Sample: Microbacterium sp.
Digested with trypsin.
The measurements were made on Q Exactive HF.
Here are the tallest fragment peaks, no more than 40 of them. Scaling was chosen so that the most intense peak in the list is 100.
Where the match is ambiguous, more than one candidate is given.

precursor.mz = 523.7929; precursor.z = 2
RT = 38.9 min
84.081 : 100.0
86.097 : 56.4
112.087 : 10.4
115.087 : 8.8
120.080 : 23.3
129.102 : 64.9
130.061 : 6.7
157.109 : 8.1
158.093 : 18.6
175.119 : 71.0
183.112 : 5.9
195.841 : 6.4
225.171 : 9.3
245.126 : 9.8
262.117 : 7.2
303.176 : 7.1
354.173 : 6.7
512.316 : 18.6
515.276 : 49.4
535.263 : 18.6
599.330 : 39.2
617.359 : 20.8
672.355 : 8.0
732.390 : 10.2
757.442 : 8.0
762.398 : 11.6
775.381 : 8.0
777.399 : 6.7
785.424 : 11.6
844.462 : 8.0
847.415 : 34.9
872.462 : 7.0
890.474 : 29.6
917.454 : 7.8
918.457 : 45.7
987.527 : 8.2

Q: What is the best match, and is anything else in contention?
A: RLIEC[Carbamidomethyl]LSR
Confidence: 0.99

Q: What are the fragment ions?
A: 175.12 is y1+; 535.26 is y4+; 777.40 is y6+; 890.47 is y7+; 512.32 is b4+; 672.36 is b5+; 785.42 is b6+; 872.46 is b7+; 157.11 is y1-H2O+; 158.09 is y1-NH3+; 245.13 is y2-NH3+; 757.44 is a6+; 844.46 is a7+; 515.28 is precursor-NH3++; 86.10 is immonium L/I; 112.09 is immonium R-NH3

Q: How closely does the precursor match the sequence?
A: Theoretical m/z 523.7924; mass error +1.0 ppm.

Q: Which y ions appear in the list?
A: y1, y4, y6 and y7.